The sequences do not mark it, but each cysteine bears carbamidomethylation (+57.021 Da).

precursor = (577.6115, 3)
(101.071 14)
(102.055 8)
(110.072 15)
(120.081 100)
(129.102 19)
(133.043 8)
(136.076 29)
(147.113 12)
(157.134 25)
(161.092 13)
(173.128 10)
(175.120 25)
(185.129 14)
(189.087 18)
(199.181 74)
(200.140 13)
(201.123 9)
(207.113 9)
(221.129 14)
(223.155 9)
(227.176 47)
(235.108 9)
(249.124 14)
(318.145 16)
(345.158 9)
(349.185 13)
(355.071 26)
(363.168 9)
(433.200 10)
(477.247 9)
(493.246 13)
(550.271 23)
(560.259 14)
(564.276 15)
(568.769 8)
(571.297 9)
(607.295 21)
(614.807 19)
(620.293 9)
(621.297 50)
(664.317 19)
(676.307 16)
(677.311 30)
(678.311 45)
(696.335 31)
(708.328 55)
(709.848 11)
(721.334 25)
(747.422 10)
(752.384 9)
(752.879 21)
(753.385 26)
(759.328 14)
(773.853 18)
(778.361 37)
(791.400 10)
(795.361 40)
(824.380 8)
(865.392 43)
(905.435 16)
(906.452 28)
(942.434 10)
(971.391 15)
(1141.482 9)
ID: TSFTSVSRSGGGGGGGFGR (prob. 99%)
Share of listed intensity explained: 28% | Bonds covered: 9 of 18 | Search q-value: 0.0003 | Stretches of unproven order: T1-S2, F3-R8, G15-G18
Ions assigned: 175.120 -> y1 +R | 493.246 -> y5 | 550.271 -> y6 +G | 607.295 -> y7 +G | 664.317 -> y8 +G | 721.334 -> y9 +G | 778.361 -> y10 +G | 865.392 -> y11 +S | 433.200 -> y11^2 | 189.087 -> b2 +TS | 477.247 -> b9^2 | 318.145 -> b3-H2O | 161.092 -> a2 | 120.081 -> imm(F)

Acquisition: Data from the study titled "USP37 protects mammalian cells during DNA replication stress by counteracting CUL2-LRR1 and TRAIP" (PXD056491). Organism of origin: Mus musculus. The sample was digested using trypsin. What were the spectra measured on? Q Exactive.